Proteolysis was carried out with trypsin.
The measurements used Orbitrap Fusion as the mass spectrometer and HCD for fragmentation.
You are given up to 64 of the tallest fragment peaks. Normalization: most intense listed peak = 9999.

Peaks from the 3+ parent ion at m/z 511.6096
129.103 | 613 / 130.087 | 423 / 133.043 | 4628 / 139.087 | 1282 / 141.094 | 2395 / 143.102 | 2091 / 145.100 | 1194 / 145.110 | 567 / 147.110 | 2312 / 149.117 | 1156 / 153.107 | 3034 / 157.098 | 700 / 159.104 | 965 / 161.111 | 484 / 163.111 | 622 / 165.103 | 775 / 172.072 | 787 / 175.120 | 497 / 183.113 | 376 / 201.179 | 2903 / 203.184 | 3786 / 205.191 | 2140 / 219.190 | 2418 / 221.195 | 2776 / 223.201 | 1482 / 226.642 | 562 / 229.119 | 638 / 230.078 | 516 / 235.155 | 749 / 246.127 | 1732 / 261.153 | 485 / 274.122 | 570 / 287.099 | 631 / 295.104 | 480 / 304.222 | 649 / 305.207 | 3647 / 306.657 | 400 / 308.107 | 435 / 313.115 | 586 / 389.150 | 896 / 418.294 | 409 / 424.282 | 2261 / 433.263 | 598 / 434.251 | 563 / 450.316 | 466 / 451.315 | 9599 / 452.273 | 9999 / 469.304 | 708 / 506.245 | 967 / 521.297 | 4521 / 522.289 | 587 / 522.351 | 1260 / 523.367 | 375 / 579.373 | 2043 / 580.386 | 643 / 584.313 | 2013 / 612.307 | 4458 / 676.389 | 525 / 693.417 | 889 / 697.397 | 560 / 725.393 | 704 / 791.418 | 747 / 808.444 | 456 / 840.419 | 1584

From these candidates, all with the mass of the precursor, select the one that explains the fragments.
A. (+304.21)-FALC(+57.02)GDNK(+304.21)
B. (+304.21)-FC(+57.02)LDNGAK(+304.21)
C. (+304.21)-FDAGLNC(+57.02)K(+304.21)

The peptide is (+304.21)-FC(+57.02)LDNGAK(+304.21) (B). Matched b and y ions by option: 2 for A, 9 for B and 4 for C.

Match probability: 0.90
Fragment assignments:
- 452.273: b1
- 451.315: y1
- 133.043: immonium C(cam)
- 612.307: b2
- 424.282: a1
- 579.373: y3
- 584.313: a2
- 840.419: b4
- 522.351: y2
- 389.150: internal C(+57.02)LD
- 693.417: y4
- 791.418: y5-NH3
- 725.393: b3
- 287.099: internal DNG
- 697.397: a3
- 676.389: y4-NH3
- 808.444: y5